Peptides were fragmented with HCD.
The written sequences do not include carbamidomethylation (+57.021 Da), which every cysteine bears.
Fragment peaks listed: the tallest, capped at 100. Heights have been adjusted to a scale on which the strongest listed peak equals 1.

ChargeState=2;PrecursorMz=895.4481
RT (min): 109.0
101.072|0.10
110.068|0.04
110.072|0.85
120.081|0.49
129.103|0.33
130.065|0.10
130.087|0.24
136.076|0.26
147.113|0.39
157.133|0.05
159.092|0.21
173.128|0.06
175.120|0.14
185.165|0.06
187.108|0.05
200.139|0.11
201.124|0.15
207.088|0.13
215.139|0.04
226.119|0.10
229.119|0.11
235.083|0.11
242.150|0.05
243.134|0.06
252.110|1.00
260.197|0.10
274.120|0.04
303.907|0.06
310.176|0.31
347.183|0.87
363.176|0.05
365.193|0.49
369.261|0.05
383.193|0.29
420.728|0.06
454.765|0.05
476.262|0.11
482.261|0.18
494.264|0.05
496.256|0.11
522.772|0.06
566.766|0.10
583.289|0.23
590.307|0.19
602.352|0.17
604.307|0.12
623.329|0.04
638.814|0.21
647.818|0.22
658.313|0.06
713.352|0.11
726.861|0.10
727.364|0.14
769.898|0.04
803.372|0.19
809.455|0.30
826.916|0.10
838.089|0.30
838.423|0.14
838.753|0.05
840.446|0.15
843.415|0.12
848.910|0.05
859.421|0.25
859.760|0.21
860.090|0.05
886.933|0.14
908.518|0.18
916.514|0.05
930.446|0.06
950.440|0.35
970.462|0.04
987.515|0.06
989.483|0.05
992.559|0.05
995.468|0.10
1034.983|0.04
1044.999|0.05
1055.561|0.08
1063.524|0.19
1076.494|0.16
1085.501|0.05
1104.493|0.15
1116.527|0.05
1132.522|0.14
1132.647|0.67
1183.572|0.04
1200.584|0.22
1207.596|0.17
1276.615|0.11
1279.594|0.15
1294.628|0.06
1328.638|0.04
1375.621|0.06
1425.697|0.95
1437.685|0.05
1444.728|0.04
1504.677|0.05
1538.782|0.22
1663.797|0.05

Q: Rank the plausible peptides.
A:
1) HNLPQHLFGYSWYK 99%

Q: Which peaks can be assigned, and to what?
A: 147.11 y1; 310.18 y2; 496.26 y3; 583.29 y4; 803.37 y6; 950.44 y7; 1063.52 y8; 1200.58 y9; 1328.64 y10; 1425.70 y11; 713.35 y11^2; 1538.78 y12; 769.90 y12^2; 826.92 y13^2; 252.11 b2; 365.19 b3; 590.31 b5; 727.36 b6; 840.45 b7; 420.73 b7^2; 987.52 b8; 494.26 b8^2; 522.77 b9^2; 1207.60 b10; 604.31 b10^2; 1294.63 b11; 647.82 b11^2; 129.10 y1-H2O; 130.09 y1-NH3; 235.08 b2-NH3; 347.18 b3-H2O; 1276.62 b11-H2O; 638.81 b11-H2O^2; 886.93 parent-NH3^2; 226.12 int(PQ); 274.12 int(SW); 363.18 int(PQH); 476.26 int(LPQH); 623.33 int(PQHLF); 101.07 imm. Q; 110.07 imm. H; 120.08 imm. F; 136.08 imm. Y; 159.09 imm. W

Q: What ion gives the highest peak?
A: The peak at m/z 252.110 is assigned to b2, which represents the first 2 residues (HN), charge 1+.

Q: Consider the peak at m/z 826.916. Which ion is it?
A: At m/z 826.916 the ion is y13^2, which denotes the last 13 residues (NLPQHLFGYSWYK), charge 2+.